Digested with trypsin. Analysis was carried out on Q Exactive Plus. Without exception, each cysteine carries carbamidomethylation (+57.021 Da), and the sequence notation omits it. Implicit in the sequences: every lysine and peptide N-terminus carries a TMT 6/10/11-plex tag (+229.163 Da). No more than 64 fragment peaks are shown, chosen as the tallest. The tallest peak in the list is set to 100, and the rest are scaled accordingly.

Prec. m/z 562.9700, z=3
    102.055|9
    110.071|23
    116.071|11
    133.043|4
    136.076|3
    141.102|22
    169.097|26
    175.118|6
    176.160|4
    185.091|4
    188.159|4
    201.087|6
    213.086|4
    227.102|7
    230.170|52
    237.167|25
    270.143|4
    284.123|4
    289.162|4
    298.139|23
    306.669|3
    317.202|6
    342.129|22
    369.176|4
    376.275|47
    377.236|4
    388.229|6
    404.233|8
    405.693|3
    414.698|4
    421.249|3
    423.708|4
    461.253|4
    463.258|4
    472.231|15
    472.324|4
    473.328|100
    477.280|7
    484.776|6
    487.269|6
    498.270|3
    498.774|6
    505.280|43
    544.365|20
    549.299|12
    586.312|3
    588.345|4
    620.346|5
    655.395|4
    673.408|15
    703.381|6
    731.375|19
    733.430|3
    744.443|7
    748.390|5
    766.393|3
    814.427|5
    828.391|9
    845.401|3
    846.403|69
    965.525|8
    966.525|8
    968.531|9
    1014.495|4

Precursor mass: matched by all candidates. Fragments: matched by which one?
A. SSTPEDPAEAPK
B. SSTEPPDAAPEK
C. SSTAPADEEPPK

The peptide is SSTPEDPAEAPK (A). b and y ions matched to peaks: 13 for A, 8 for B and 6 for C.

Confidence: near certain
Explained peaks:
* 102.055 = immonium E
* 141.102 = internal-PA-CO
* 169.097 = internal-PA
* 185.091 = internal-DP-CO
* 201.087 = internal-AE
* 213.086 = internal-DP
* 227.102 = internal-PE
* 230.170 = intact tag
* 237.167 = y2(2+)
* 284.123 = internal-DPA
* 298.139 = internal-PAE
* 317.202 = b1
* 342.129 = internal-PED
* 369.176 = internal-PAEA
* 376.275 = y1
* 404.233 = b2
* 421.249 = y6(2+)
* 473.328 = y2
* 487.269 = b3-H2O
* 505.280 = b3
* 544.365 = y3
* 655.395 = y4-H2O
* 673.408 = y4
* 703.381 = a5
* 731.375 = b5
* 744.443 = y5
* 828.391 = b6-H2O
* 846.403 = b6
* 1014.495 = b8
Probably mixed in: NNQIDHIDEK (3+, m/z 561.97): b3 586.312, y3 620.346, y4 733.430, b5 814.427